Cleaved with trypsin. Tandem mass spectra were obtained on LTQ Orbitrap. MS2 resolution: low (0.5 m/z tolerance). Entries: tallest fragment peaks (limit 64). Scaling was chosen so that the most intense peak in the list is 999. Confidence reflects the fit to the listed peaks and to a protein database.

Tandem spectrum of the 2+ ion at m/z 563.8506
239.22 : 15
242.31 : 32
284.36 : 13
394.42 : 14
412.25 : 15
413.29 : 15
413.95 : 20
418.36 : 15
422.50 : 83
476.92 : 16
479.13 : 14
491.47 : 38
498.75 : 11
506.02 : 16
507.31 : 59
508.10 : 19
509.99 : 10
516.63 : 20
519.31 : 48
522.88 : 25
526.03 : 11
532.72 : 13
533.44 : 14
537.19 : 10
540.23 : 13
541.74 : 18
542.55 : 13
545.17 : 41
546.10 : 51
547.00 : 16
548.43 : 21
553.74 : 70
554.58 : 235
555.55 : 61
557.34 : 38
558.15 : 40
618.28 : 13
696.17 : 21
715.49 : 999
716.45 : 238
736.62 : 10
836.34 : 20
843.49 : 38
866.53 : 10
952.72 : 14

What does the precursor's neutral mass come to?
First m/z − 1.00728, then × 2: 1125.687 Da.

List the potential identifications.
LGLKPVTGVSR (high, 99%)

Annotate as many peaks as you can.
519.31: y5
715.49: y7
843.49: y8
422.50: y8(2+)
507.31: y10(2+)
491.47: b5-18
554.58: parent-18(2+)
716.45: y7 M+1

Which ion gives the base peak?
That peak, m/z 715.49, is y7: the last 7 residues (PVTGVSR), charge 1+.